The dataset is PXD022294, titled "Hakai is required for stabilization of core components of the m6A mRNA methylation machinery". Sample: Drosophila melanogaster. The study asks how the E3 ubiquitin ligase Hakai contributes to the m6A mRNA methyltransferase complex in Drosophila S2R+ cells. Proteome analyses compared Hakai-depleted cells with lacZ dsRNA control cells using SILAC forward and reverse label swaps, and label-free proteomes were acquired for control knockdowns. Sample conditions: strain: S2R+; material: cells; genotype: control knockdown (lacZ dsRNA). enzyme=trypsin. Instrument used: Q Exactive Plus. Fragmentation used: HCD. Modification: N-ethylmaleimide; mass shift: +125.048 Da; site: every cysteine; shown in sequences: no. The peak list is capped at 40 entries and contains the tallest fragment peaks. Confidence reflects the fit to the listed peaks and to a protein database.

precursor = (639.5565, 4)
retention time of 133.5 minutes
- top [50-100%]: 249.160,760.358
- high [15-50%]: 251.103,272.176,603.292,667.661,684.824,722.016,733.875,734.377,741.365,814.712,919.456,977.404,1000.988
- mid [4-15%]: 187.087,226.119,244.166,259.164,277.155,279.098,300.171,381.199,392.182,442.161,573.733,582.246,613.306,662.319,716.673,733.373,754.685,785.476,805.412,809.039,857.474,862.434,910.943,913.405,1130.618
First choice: LYDYYNNKLYSLEDEDRVSR, 0.99
Monoisotopic mass: 2554.1976 Da
Precursor error: -0.3 ppm
Cleavages seen: 12 of 19
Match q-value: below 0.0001
Fragment annotation: 249.16 -> a2; 251.10 -> YS internal; 259.16 -> y4++; 277.16 -> b2; 279.10 -> YD internal; 381.20 -> y6++; 392.18 -> b3; 442.16 -> YDY internal; 603.29 -> y10++; 613.31 -> y15+++; 667.66 -> y16+++; 684.82 -> y11++; 722.02 -> y17+++; 741.37 -> y12++; 760.36 -> y18+++; 805.41 -> y13++; 814.71 -> y19+++; 862.43 -> y14++; 910.94 -> y15-NH3++; 919.46 -> y15++; 1000.99 -> y16++